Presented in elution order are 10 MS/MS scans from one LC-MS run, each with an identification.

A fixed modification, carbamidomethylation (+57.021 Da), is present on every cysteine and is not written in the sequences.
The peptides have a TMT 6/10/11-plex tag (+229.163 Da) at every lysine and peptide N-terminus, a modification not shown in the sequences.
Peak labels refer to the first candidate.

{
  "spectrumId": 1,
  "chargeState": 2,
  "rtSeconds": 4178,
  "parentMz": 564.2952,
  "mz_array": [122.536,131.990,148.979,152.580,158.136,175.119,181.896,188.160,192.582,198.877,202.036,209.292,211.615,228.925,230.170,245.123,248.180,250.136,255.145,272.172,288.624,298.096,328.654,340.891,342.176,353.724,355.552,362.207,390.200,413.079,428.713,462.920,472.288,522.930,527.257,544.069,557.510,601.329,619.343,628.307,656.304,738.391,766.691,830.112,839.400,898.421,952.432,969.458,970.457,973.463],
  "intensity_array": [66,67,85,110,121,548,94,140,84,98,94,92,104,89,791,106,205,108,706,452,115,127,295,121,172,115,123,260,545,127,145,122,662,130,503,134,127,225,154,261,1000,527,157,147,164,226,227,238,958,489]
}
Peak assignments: 175.12 -> y1, 230.17 -> tag ion, 255.15 -> y2-NH3, 272.17 -> y2, 342.18 -> y3-NH3, 362.21 -> a1, 390.20 -> b1, 428.71 -> b5++, 472.29 -> y4, 527.26 -> b2, 601.33 -> y5, 628.31 -> a3, 656.30 -> b3, 738.39 -> y6
Peptide call: CHELSPR, probability 90%
Modifications: only the fixed ones
Molecular formula: C44[13C]4H79N14[15N]O14S
Intensity explained: 53%
Protein match: Testin (TES, Q9UGI8)

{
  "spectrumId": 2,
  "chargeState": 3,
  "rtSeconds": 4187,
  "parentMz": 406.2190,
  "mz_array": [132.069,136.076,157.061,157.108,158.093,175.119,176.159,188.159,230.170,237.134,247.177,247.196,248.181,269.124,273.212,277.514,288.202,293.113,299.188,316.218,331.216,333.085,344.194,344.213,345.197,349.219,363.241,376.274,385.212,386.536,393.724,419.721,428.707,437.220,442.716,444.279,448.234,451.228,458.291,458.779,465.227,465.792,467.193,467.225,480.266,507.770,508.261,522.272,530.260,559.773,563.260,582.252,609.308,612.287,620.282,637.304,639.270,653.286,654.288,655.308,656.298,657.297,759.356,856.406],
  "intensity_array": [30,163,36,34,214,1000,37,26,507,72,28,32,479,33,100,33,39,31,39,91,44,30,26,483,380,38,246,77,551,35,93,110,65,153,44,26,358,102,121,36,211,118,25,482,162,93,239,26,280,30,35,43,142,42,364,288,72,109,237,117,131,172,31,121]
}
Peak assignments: 157.11 -> y1-H2O, 158.09 -> y1-NH3, 175.12 -> y1, 230.17 -> tag ion, 288.20 -> y2, 299.19 -> b3++, 316.22 -> a1, 333.09 -> GDC internal, 344.21 -> b1, 385.21 -> b5++, 428.71 -> y7-NH3++, 437.22 -> y7++, 448.23 -> y3, 465.23 -> b6++, 563.26 -> y4, 620.28 -> y5, 759.36 -> y6-NH3, 856.41 -> y7-NH3
Peptide call: NPRGDCLR, probability 99%
Modifications: only the fixed ones
Molecular formula: C46[13C]4H86N17[15N]O15S
Intensity explained: 45%
Protein match: Mucin-5AC (MUC5AC, P98088)

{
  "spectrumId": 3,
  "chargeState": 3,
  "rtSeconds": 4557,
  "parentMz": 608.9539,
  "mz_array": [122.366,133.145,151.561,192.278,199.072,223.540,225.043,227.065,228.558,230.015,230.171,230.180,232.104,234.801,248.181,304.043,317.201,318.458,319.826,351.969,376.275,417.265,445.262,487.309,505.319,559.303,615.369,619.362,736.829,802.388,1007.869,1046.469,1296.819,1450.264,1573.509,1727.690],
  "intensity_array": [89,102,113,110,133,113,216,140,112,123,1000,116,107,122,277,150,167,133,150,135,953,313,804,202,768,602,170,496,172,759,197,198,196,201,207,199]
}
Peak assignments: 230.17 -> tag ion, 317.20 -> b1, 376.28 -> y1, 417.27 -> a2, 445.26 -> b2, 487.31 -> y2-H2O, 505.32 -> y2, 559.30 -> b3, 619.36 -> y3, 802.39 -> b5, 1046.47 -> b7
Peptide call: SQNQDEDCNEK, probability 99%
Modifications: only the fixed ones
Molecular formula: C66[13C]8H119N19[15N]2O30S
Intensity explained: 62%
Protein match: eIF-2-alpha kinase GCN2 (EIF2AK4, Q9P2K8)

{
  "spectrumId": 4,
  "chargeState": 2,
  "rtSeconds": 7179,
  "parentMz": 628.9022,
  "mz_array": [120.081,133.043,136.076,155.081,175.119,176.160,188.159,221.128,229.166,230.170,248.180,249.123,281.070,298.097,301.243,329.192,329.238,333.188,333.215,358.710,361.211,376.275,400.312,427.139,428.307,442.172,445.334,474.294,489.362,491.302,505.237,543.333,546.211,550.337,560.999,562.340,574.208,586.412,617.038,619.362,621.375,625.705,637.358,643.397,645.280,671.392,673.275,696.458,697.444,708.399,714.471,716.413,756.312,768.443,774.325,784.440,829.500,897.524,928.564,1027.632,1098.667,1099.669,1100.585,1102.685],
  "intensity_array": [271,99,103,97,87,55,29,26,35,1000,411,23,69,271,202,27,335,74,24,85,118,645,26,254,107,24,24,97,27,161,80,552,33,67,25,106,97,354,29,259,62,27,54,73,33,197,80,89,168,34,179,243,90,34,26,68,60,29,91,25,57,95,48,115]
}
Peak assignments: 230.17 -> tag ion, 301.24 -> a1, 329.24 -> b1, 376.28 -> y1, 400.31 -> a2, 428.31 -> b2, 489.36 -> y2, 543.33 -> b3, 586.41 -> y3, 643.40 -> a4, 671.39 -> b4, 696.46 -> y4-H2O, 697.44 -> y4-NH3, 714.47 -> y4, 768.44 -> b5, 829.50 -> y5, 928.56 -> y6
Peptide call: VVDQPLK, probability 99%
Modifications: only the fixed ones
Molecular formula: C52[13C]8H103N11[15N]2O15
Intensity explained: 49%
Protein match: Parafibromin (CDC73, Q6P1J9)
Likely interfering peptide: MIYASSK, 2+, precursor 629.37. Ions: 474.29 -> b2, 550.34 -> y3, 621.38 -> y4, 637.36 -> b3, 708.40 -> b4, 784.44 -> y5, 897.52 -> y6

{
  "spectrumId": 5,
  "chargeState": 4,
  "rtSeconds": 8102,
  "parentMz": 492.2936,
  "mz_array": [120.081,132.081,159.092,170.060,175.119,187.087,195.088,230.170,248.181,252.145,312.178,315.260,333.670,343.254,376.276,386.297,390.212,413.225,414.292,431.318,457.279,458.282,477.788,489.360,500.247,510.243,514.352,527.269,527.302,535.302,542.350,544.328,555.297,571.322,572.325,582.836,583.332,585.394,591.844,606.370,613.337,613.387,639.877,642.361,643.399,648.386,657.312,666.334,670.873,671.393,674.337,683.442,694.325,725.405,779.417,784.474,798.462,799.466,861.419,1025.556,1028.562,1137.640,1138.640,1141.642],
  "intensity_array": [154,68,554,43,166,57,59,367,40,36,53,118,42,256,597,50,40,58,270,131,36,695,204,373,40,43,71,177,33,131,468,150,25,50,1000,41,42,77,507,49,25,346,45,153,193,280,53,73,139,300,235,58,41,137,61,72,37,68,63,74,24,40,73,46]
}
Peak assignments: 195.09 -> GH internal, 230.17 -> tag ion, 315.26 -> a1, 343.25 -> b1, 376.28 -> y1, 458.28 -> b2, 477.79 -> y6++, 489.36 -> y2, 500.25 -> LDRD internal, 535.30 -> y7++, 544.33 -> a3, 555.30 -> b3-NH3, 572.33 -> b3, 582.84 -> y8-H2O++, 583.33 -> y8-NH3++, 591.84 -> y8++, 639.88 -> y9-NH3++, 642.36 -> b9++, 643.40 -> a4, 648.39 -> y9++, 670.87 -> b10++, 671.39 -> b4, 683.44 -> y4, 784.47 -> b5, 798.46 -> y5
Peptide call: LDNVLLDRDGHIK, probability 99%
Modifications: only the fixed ones
Molecular formula: C81[13C]8H150N22[15N]2O25
Intensity explained: 59%
Protein match: Protein kinase C delta type (PRKCD, Q05655)

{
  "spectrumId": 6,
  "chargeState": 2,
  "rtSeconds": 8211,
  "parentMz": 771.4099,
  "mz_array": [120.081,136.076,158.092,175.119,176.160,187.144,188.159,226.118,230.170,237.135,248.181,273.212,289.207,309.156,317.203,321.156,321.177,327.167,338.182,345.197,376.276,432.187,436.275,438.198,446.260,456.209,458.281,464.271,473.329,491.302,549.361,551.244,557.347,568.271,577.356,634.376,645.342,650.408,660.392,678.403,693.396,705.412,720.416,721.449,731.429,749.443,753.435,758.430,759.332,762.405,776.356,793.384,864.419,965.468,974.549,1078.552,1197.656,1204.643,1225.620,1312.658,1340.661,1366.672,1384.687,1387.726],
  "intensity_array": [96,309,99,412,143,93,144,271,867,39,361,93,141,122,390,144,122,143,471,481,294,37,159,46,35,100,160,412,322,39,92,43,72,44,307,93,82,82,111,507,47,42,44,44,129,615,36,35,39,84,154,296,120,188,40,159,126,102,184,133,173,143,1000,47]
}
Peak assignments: 120.08 -> imm. F, 136.08 -> imm. Y, 158.09 -> y1-NH3, 175.12 -> y1, 226.12 -> PQ internal, 230.17 -> tag ion, 289.21 -> a1, 309.16 -> PQT-H2O internal, 317.20 -> b1, 321.16 -> y2-NH3, 327.17 -> PQT internal, 338.18 -> y2, 436.28 -> a2, 446.26 -> b2-H2O, 456.21 -> PQTE internal, 464.27 -> b2, 549.36 -> a3, 551.24 -> y4-NH3, 568.27 -> y4, 577.36 -> b3, 650.41 -> a4, 660.39 -> b4-H2O, 678.40 -> b4, 721.45 -> a5, 731.43 -> b5-H2O, 749.44 -> b5, 762.41 -> p-H2O++, 776.36 -> y6-NH3, 793.38 -> y6, 864.42 -> y7, 965.47 -> y8, 974.55 -> b7, 1078.55 -> y9, 1204.64 -> b9, 1225.62 -> y10
Peptide call: SFLTAPQTEYR, probability 99%
Modifications: only the fixed ones
Molecular formula: C67[13C]4H109N16[15N]O21
Intensity explained: 62%
Protein match: UDP-glucuronosyltransferase 1A6 (UGT1A6, P19224)

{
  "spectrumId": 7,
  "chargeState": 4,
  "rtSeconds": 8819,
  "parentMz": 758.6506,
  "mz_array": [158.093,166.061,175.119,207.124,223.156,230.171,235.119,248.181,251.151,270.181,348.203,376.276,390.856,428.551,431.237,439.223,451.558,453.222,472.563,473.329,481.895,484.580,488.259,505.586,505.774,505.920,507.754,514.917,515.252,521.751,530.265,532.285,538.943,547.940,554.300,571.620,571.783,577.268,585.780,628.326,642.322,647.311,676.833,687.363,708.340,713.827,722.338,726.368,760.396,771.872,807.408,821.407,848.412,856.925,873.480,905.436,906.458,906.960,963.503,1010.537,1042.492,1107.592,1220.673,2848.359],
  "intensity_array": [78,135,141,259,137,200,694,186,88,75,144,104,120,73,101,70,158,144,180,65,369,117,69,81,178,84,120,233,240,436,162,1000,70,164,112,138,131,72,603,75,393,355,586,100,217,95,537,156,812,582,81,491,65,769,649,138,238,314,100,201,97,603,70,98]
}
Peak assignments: 158.09 -> y1-NH3, 175.12 -> y1, 207.12 -> PH-CO internal, 223.16 -> HI-CO internal, 230.17 -> tag ion, 235.12 -> PH internal, 251.15 -> HI internal, 270.18 -> VVA internal, 348.20 -> LPH internal, 390.86 -> b7+++, 428.55 -> b8+++, 431.24 -> y5, 453.22 -> b5++, 481.90 -> b9+++, 505.77 -> y10++, 514.92 -> b10+++, 515.25 -> y6-NH3, 521.75 -> b6++, 532.29 -> y6, 547.94 -> b11+++, 554.30 -> y11++, 571.62 -> b12+++, 577.27 -> b7-NH3++, 585.78 -> b7++, 642.32 -> b8++, 647.31 -> y7, 713.83 -> b9-NH3++, 722.34 -> b9++, 760.40 -> y8, 771.87 -> b10++, 821.41 -> b11++, 848.41 -> b12-NH3++, 856.93 -> b12++, 873.48 -> y9, 905.44 -> b5, 906.46 -> b13++, 906.96 -> b13++ isotope, 1010.54 -> y10, 1042.49 -> b6, 1107.59 -> y11, 1220.67 -> y12
Peptide call: RTCEEHQLCVVAVLPHILDTGAAGR, probability 99%
Modifications: only the fixed ones
Molecular formula: C126[13C]4H216N39[15N]O39S2
Intensity explained: 80%
Protein match: Protein disulfide-isomerase A6 (PDIA6, Q15084)

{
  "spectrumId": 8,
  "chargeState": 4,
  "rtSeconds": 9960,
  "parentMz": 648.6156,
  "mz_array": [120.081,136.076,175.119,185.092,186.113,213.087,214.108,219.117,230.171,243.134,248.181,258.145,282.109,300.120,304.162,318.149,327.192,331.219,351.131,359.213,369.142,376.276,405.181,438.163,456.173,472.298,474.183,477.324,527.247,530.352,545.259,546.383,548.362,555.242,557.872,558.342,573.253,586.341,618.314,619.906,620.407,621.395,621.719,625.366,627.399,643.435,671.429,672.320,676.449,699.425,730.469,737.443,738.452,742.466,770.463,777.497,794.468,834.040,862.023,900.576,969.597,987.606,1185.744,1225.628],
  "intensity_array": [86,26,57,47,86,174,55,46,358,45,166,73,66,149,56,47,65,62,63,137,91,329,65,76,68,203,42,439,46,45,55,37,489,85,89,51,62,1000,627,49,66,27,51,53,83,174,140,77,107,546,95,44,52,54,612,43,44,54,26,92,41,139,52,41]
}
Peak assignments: 185.09 -> PD-CO internal, 213.09 -> PD internal, 230.17 -> tag ion, 258.15 -> SGL internal, 282.11 -> PDS-H2O internal, 300.12 -> PDS internal, 318.15 -> GLM[+15.9949] internal, 331.22 -> a1, 359.21 -> b1, 376.28 -> y1, 405.18 -> SGLM[+15.9949] internal, 472.30 -> b2, 474.18 -> PDSSS internal, 477.32 -> y2, 530.35 -> y3-H2O, 548.36 -> y3, 558.34 -> a3, 573.25 -> PDSSSV internal, 586.34 -> b3, 671.43 -> a4, 699.43 -> b4, 730.47 -> y5-CH4SO, 742.47 -> a5, 770.46 -> b5, 794.47 -> y5, 900.58 -> y7-CH4SO, 987.61 -> y8-CH4SO, 1185.74 -> y10-CH4SO, 1225.63 -> b10-H2O
Peptide call: EINLAPDSSSVVVSGLM[+15.9949]VATK, probability 99%
Modifications: oxidation on M17
Molecular formula: C107[13C]8H197N25[15N]2O37S
Intensity explained: 66%
Protein match: Fibronectin (FN1, P02751)

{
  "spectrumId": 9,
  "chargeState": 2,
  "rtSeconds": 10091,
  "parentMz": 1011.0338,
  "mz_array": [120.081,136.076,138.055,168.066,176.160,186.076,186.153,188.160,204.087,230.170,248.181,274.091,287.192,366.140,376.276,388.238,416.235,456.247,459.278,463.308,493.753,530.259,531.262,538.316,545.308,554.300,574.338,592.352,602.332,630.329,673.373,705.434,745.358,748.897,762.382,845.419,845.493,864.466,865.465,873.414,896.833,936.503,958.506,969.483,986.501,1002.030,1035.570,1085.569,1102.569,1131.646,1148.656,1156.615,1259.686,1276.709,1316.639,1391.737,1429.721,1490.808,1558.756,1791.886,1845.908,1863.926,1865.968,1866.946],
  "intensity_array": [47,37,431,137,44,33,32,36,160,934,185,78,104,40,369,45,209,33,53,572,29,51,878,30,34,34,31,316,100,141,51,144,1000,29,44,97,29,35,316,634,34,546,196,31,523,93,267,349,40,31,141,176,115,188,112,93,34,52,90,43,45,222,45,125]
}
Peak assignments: 230.17 -> tag ion, 287.19 -> b1, 376.28 -> y1, 388.24 -> a2, 416.24 -> b2, 456.25 -> VDQL internal, 463.31 -> y2, 531.26 -> b3, 574.34 -> y3-H2O, 592.35 -> y3, 602.33 -> a4, 630.33 -> b4, 705.43 -> y4, 745.36 -> b5, 845.42 -> a6, 865.47 -> y5, 873.41 -> b6, 936.50 -> y6, 958.51 -> a7, 986.50 -> b7, 1002.03 -> p-H2O++, 1035.57 -> y7, 1085.57 -> b8, 1148.66 -> y8, 1156.62 -> b9, 1259.69 -> y9-NH3, 1276.71 -> y9, 1316.64 -> b10, 1391.74 -> y10, 1429.72 -> b11, 1490.81 -> y11, 1558.76 -> b12
Peptide call: GEDVDQLVACIESK, probability 99%
Modifications: only the fixed ones
Molecular formula: C80[13C]8H147N19[15N]2O30S
Intensity explained: 80%
Protein match: Pyridoxal-dependent decarboxylase domain-containing protein 1 (PDXDC1, Q6P996)

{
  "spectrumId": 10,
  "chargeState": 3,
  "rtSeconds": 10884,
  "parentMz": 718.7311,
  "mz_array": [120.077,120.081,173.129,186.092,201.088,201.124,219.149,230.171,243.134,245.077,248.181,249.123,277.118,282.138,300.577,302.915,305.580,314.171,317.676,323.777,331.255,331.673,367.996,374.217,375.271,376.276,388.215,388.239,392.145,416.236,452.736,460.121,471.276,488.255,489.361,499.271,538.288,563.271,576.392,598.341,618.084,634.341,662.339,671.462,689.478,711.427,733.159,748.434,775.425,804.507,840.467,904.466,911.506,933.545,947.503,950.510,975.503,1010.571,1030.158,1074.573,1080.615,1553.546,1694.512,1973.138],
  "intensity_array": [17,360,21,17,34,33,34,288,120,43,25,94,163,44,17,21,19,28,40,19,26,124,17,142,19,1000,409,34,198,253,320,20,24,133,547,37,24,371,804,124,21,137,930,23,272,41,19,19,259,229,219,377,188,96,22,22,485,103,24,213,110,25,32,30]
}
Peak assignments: 120.08 -> imm. F, 173.13 -> LS-CO internal, 201.09 -> EA internal, 201.12 -> LS internal, 230.17 -> tag ion, 243.13 -> IE internal, 245.08 -> ED internal, 249.12 -> FE-CO internal, 277.12 -> FE internal, 314.17 -> IEA internal, 376.28 -> y1, 388.24 -> a2, 392.15 -> FED internal, 416.24 -> b2, 489.36 -> y2, 499.27 -> b3-CH4SO, 563.27 -> b3, 576.39 -> y3, 598.34 -> b4-CH4SO, 634.34 -> a4, 662.34 -> b4, 671.46 -> y4-H2O, 689.48 -> y4, 711.43 -> b5-CH4SO, 775.43 -> b5, 804.51 -> y5, 840.47 -> b6-CH4SO, 904.47 -> b6, 911.51 -> b7-CH4SO, 933.55 -> y6, 947.50 -> a7, 975.50 -> b7, 1010.57 -> b8-CH4SO, 1074.57 -> b8, 1080.62 -> y7
Peptide call: ADM[+15.9949]VIEAVFEDLSLK, probability 99%
Modifications: oxidation on M3
Molecular formula: C91[13C]8H162N18[15N]2O30S
Intensity explained: 83%
Protein match: Trifunctional enzyme subunit alpha, mitochondrial (HADHA, P40939)

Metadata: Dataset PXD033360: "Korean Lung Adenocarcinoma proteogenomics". This one is from Homo sapiens. Sample details: material: lung tissue; clinical group: never-smoker lung adenocarcinoma without EGFR or ALK alteration; extract: tryptic peptides, high-pH reversed-phase fraction, global proteome; fraction: 24. Peptides were produced with trypsin as the protease. How were the spectra acquired? On Q Exactive, using HCD.